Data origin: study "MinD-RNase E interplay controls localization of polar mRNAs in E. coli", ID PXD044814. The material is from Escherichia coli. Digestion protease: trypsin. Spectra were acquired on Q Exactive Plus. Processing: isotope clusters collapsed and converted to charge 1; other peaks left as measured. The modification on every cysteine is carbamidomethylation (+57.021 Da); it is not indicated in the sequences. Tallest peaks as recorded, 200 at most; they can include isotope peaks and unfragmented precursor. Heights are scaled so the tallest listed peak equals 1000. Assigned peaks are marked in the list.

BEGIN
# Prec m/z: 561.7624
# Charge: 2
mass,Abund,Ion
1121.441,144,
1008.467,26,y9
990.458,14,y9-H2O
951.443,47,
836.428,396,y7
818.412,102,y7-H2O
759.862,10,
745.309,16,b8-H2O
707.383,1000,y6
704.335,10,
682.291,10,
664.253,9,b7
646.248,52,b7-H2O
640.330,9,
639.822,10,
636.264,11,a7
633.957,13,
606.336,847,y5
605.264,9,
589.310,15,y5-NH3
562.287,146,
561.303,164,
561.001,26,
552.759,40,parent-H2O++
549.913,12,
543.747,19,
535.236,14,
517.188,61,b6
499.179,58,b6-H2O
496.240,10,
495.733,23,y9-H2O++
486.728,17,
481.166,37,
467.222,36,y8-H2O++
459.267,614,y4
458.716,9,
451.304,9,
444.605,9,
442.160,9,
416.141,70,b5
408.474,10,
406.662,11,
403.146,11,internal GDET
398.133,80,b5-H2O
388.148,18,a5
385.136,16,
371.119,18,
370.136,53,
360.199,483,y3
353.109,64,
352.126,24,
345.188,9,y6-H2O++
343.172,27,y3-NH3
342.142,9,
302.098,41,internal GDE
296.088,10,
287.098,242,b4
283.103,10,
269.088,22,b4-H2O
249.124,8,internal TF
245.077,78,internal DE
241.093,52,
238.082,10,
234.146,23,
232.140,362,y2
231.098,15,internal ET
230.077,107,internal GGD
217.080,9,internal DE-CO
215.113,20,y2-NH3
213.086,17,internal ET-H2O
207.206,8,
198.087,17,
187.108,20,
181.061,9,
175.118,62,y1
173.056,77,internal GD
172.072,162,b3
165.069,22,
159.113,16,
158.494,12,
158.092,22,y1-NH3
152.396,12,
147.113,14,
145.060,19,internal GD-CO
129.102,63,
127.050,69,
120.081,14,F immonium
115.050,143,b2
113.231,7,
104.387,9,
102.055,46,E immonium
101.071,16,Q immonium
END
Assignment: GGGDETFVQGR
ID confidence: very high
Modifications: none
Formula: C46H71N15O18
Monoisotopic mass: 1121.5102 Da
Precursor mass error: +0.1 ppm
Explained intensity: 81%
Bonds covered: 9 of 10
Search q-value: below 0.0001
From protein: Probable transcriptional regulatory protein YeeN (yeeN, Q8X8V5)
Position in protein: 73-83
Neutral mass: 1121.510 Da